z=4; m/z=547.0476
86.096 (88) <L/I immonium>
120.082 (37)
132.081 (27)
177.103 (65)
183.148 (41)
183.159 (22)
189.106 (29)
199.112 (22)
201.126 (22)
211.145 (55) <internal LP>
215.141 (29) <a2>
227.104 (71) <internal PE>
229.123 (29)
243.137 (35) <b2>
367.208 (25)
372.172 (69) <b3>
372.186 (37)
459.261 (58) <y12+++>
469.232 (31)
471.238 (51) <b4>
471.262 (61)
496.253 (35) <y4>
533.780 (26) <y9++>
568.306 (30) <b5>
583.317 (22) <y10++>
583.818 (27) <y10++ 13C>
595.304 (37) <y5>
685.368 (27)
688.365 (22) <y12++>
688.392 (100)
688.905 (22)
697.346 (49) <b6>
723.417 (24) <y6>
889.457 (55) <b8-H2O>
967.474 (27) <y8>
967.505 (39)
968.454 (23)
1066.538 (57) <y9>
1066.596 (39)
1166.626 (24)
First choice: IEEVPELPLVVEDKVEGYK (high)
Theoretical neutral mass: 2184.1566 Da | Precursor mass error: +2.2 ppm | Bond coverage: 12 of 18 | From protein: Large ribosomal subunit protein uL4 (RPL4, P36578) | Protein positions: 144-162 | Taxon: Homo sapiens

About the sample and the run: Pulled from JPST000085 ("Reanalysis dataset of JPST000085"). Source organism: Homo sapiens. Conditions of this sample: strain: 585A1 induced pluripotent stem cell line; material: cells. Protein cleavage by trypsin. Tandem mass spectra were obtained on TripleTOF 5600.